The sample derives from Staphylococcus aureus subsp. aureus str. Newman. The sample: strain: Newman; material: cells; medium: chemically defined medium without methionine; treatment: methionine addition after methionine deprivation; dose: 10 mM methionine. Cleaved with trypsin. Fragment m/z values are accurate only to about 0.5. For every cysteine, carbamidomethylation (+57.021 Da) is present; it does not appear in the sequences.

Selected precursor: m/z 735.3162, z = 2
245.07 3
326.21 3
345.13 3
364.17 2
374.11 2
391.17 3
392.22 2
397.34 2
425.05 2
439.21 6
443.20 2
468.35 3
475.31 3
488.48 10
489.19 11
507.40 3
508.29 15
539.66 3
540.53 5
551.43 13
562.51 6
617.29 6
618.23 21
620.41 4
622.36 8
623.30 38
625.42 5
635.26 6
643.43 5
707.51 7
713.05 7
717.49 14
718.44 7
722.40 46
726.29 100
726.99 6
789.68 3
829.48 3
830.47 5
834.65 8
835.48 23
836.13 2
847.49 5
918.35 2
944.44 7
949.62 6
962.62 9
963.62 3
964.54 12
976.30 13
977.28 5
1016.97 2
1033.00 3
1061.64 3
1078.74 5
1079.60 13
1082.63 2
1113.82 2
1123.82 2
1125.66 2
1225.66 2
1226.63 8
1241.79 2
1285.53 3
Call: QDFDEIVDYCR(+10)
How sure: 99%
PTMs: a heavy SILAC label on R11
Intensity explained: 64%
Taxon: Staphylococcus aureus
Peak identities:
245.07 3 none
326.21 3 none
345.13 3 y2
364.17 2 none
374.11 2 b3-NH3
391.17 3 b3
392.22 2 none
397.34 2 none
425.05 2 none
439.21 6 none
443.20 2 none
468.35 3 none
475.31 3 none
488.48 10 none
489.19 11 b4-NH3
507.40 3 none
508.29 15 y3
539.66 3 none
540.53 5 none
551.43 13 none
562.51 6 none
617.29 6 b5-H2O
618.23 21 b5-NH3
620.41 4 none
622.36 8 none
623.30 38 y4
625.42 5 none
635.26 6 b5
643.43 5 none
707.51 7 none
713.05 7 none
717.49 14 none
718.44 7 none
722.40 46 y5
726.29 100 precursor-H2O^2
726.99 6 none
789.68 3 none
829.48 3 b7-H2O
830.47 5 b7-NH3
834.65 8 none
835.48 23 y6
836.13 2 none
847.49 5 b7
918.35 2 none
944.44 7 b8-H2O
949.62 6 none
962.62 9 b8
963.62 3 b8+i
964.54 12 y7
976.30 13 none
977.28 5 none
1016.97 2 none
1033.00 3 none
1061.64 3 none
1078.74 5 none
1079.60 13 y8
1082.63 2 none
1113.82 2 none
1123.82 2 none
1125.66 2 b9
1225.66 2 none
1226.63 8 y9
1241.79 2 none
1285.53 3 b10